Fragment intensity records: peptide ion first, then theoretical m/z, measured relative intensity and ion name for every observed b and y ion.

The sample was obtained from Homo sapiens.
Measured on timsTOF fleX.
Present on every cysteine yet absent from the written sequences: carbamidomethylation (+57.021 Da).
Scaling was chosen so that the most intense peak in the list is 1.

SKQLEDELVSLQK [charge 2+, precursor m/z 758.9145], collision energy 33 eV
(344.193, 0.327) "b(3)+"|(388.255, 0.298) "y(3)+"|(457.277, 0.654) "b(4)+"|
(475.287, 0.096) "y(4)+"|(574.356, 1.000) "y(5)+"|(586.320, 0.442) "b(5)+"|
(687.440, 0.394) "y(6)+"|(701.346, 0.461) "b(6)+"|(816.483, 0.442) "y(7)+"|
(830.389, 0.606) "b(7)+"|(931.509, 0.423) "y(8)+"|(943.473, 0.539) "b(8)+"|
(1042.542, 0.510) "b(9)+"|(1060.552, 0.433) "y(9)+"|(1129.573, 0.596) "b(10)+"|
(1173.636, 0.336) "y(10)+"|(1301.695, 0.202) "y(11)+"|(1370.716, 0.192) "b(12)+"

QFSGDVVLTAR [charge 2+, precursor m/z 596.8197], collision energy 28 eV
(347.204, 0.890) "y(3)+"|(460.288, 0.585) "y(4)+"|(559.356, 0.829) "y(5)+"|
(658.425, 0.268) "y(6)+"|(773.452, 0.415) "y(7)+"|(830.473, 1.000) "y(8)+"|
(917.505, 0.463) "y(9)+"

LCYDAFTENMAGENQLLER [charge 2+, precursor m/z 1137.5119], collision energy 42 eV
(417.246, 0.338) "y(3)+"|(437.185, 0.584) "b(3)+"|(530.330, 0.600) "y(4)+"|
(552.212, 0.662) "b(4)+"|(770.318, 0.308) "b(6)+"|(772.431, 0.815) "y(6)+"|
(901.474, 1.000) "y(7)+"|(958.495, 0.708) "y(8)+"|(1000.408, 0.185) "b(8)+"|
(1029.532, 0.138) "y(9)+"|(1114.451, 0.600) "b(9)+"|(1160.573, 0.338) "y(10)+"|
(1274.616, 0.569) "y(11)+"|(1504.706, 0.477) "y(13)+"

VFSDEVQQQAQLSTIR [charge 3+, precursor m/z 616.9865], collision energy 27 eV
(247.144, 0.454) "b(2)+"|(334.176, 0.093) "b(3)+"|(389.251, 0.185) "y(3)+"|
(449.203, 0.491) "b(4)+"|(476.283, 0.805) "y(4)+"|(522.793, 0.870) "y(9)++"|
(578.246, 0.741) "b(5)+"|(586.823, 0.796) "y(10)++"|(589.367, 0.694) "y(5)+"|
(636.357, 1.000) "y(11)++"|(677.314, 0.916) "b(6)+"|(717.425, 0.944) "y(6)+"|
(788.462, 0.528) "y(7)+"|(805.373, 0.204) "b(7)+"|(875.442, 0.361) "y(15)++"|
(916.521, 0.759) "y(8)+"|(933.431, 0.083) "b(8)+"|(1044.580, 0.315) "y(9)+"|
(1061.490, 0.083) "b(9)+"|(1132.527, 0.426) "b(10)+"|(1172.638, 0.370) "y(10)+"|
(1260.585, 0.315) "b(11)+"

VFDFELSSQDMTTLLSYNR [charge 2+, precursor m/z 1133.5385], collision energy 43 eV
(289.162, 0.084) "y(2)+"|(362.171, 0.089) "b(3)+"|(452.225, 0.190) "y(3)+"|
(509.239, 0.181) "b(4)+"|(539.257, 1.000) "y(4)+"|(638.282, 0.593) "b(5)+"|
(652.341, 0.440) "y(5)+"|(751.366, 0.440) "b(6)+"|(765.425, 0.391) "y(6)+"|
(838.398, 0.152) "b(7)+"|(866.473, 0.245) "y(7)+"|(925.430, 0.062) "b(8)+"|
(967.521, 0.242) "y(8)+"|(1053.489, 0.127) "b(9)+"|(1098.561, 0.203) "y(9)+"|
(1168.516, 0.108) "b(10)+"|(1213.588, 0.094) "y(10)+"|(1299.556, 0.097) "b(11)+"|
(1341.647, 0.056) "y(11)+"|(1400.604, 0.049) "b(12)+"|(1428.679, 0.136) "y(12)+"|
(1501.651, 0.089) "b(13)+"|(1515.711, 0.116) "y(13)+"|(1614.736, 0.044) "b(14)+"|
(1628.795, 0.063) "y(14)+"

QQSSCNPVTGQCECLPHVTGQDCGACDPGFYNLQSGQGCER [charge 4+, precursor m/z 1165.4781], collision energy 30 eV
(304.162, 0.541) "y(2)+"|(461.196, 0.648) "y(8)++"|(464.192, 0.423) "y(3)+"|
(521.214, 0.162) "y(4)+"|(574.759, 1.000) "y(10)++"|(649.272, 0.099) "y(5)+"|
(706.294, 0.216) "y(6)+"|(729.825, 0.838) "y(12)++"|(758.336, 0.522) "y(13)++"|
(793.326, 0.387) "y(7)+"|(806.862, 0.541) "y(14)++"|(864.376, 0.090) "y(15)++"|
(921.384, 0.360) "y(8)+"|(1092.467, 0.541) "b(19)++"|(1238.489, 0.171) "y(22)++"|
(1524.094, 0.297) "b(27)++"

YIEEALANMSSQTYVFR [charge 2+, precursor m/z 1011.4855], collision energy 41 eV
(277.155, 0.611) "b(2)+"|(421.256, 0.153) "y(3)+"|(584.319, 0.792) "y(4)+"|
(606.277, 0.792) "b(5)+"|(685.367, 0.597) "y(5)+"|(719.361, 0.917) "b(6)+"|
(790.398, 0.264) "b(7)+"|(813.425, 0.750) "y(6)+"|(900.457, 0.431) "y(7)+"|
(904.441, 0.708) "b(8)+"|(987.489, 0.181) "y(8)+"|(1035.482, 0.514) "b(9)+"|
(1122.514, 0.125) "b(10)+"|(1209.546, 0.597) "b(11)+"|(1232.573, 0.431) "y(10)+"|
(1303.610, 1.000) "y(11)+"|(1337.604, 0.708) "b(12)+"|(1487.731, 0.167) "y(13)+"

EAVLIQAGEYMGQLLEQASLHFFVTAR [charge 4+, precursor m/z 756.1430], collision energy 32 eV
(300.155, 0.301) "b(3)+"|(347.204, 0.497) "y(3)+"|(413.239, 0.482) "b(4)+"|
(526.324, 0.399) "b(5)+"|(539.296, 0.469) "y(9)++"|(574.814, 0.245) "y(10)++"|
(593.341, 0.217) "y(5)+"|(654.382, 0.657) "b(6)+"|(703.365, 0.427) "y(12)++"|
(725.419, 0.420) "b(7)+"|(740.409, 0.364) "y(6)+"|(759.907, 0.720) "y(13)++"|
(782.441, 0.476) "b(8)+"|(816.449, 0.573) "y(14)++"|(877.468, 0.413) "y(7)+"|
(880.478, 0.503) "y(15)++"|(908.989, 1.000) "y(16)++"|(911.483, 0.636) "b(9)+"|
(974.509, 0.490) "y(17)++"|(990.552, 0.350) "y(8)+"|(1056.041, 0.406) "y(18)++"|
(1074.547, 0.168) "b(10)+"|(1148.621, 0.063) "y(10)+"|(1149.073, 0.203) "y(20)++"|
(1184.591, 0.343) "y(21)++"|(1205.587, 0.182) "b(11)+"|(1262.609, 0.294) "b(12)+"|
(1276.680, 0.371) "y(11)+"|(1390.667, 0.364) "b(13)+"|(1503.751, 0.266) "b(14)+"

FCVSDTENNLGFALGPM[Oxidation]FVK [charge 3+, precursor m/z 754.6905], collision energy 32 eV
(407.175, 0.564) "b(3)+"|(494.207, 0.436) "b(4)+"|(609.234, 0.692) "b(5)+"|
(637.338, 0.141) "y(5)+"|(694.359, 0.680) "y(6)+"|(807.443, 0.115) "y(7)+"|
(839.324, 0.359) "b(7)+"|(878.480, 0.718) "y(8)+"|(928.448, 0.436) "y(17)++"|
(953.367, 0.500) "b(8)+"|(1025.549, 0.603) "y(9)+"|(1067.410, 0.641) "b(9)+"|
(1082.570, 1.000) "y(10)+"|(1455.621, 0.256) "b(13)+"